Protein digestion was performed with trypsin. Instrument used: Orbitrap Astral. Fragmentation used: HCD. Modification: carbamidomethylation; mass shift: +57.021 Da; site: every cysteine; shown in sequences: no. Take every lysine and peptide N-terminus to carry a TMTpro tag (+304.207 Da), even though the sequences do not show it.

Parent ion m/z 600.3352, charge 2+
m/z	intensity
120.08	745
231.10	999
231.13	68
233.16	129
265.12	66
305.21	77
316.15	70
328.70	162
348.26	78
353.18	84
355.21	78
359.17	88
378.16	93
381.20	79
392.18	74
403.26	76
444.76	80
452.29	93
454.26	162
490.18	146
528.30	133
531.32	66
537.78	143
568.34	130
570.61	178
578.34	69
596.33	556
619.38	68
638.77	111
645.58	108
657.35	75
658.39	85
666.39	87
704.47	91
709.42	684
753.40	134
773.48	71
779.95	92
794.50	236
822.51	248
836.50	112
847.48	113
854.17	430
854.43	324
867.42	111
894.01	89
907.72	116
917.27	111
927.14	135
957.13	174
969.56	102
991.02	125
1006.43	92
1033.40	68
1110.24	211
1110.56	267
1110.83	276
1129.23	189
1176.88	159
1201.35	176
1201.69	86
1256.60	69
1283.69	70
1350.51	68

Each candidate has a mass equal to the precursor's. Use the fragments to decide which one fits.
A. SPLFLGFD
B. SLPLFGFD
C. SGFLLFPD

Answer: C
b and y ion matches: 0 for A, 0 for B and 5 for C.

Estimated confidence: probable, 95%
Peak labels: immonium F 120.08 | y2 231.10 | tag ion 305.21 | y3 378.16 | a3 568.34 | b3 596.33 | b4 709.42 | b6 969.56